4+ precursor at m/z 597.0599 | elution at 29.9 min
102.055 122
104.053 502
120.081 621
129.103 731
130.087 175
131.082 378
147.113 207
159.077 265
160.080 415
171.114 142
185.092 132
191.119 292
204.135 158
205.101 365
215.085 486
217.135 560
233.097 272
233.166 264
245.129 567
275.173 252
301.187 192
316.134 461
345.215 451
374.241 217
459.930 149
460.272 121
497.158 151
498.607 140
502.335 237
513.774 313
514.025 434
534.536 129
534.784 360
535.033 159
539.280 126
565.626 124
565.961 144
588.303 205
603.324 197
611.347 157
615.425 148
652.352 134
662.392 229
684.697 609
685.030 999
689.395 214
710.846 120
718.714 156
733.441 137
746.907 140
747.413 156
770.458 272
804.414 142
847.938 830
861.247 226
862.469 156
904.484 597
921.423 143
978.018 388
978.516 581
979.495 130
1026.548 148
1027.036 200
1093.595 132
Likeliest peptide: MTTPFISDDGVKDDTFIKVAGK 99%
Mods: none
Formula: C106H169N25O35S
Mass error: +7.2 ppm
Matched intensity: 69%
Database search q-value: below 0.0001
From protein: High-affinity branched chain amino acid ABC transporter, periplasmic branched chain amino acid-binding protein (DVU_0547, Q72EN0)
Location: 245-266
Measured neutral mass: 2384.210 Da
Annotated peaks:
y19^3 isotope: 685.030
y16^2: 847.938
y1-H2O: 129.103
imm(F): 120.081
y19^3: 684.697
y17^2: 904.484
y18^2 isotope: 978.516
int. PF: 245.129
int. PF-CO: 217.135
imm(M): 104.053
b2-H2O: 215.085
b3-H2O: 316.134
y19^4 isotope: 514.025
y18^2: 978.018
a2: 205.101
y19^4: 513.774
b2: 233.097
y3: 275.173
y5: 502.335
y4: 374.241
y13^2: 689.395
y1: 147.113
y17^3: 603.324
y1-NH3: 130.087
y2: 204.135
y11^2: 611.347
y14^2 isotope: 747.413
y13^3: 459.930
y19^2: 1026.548
y6: 615.425
y16^3 isotope: 565.961
int. VA: 171.114
y15^2: 804.414
y14^2: 746.907
y18^3: 652.352
y10: 1093.595
y16^3: 565.626

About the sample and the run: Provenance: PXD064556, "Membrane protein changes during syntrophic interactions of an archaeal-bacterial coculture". Species listed for the study: Nitratidesulfovibrio vulgaris str. Hildenborough and Methanococcus maripaludis S2. Conditions of this sample: material: whole cells; medium: CCMA medium, anaerobic, 37 °C; time: stationary phase. Digestion: trypsin. The spectra come from Orbitrap Exploris 480, and fragmentation was by HCD.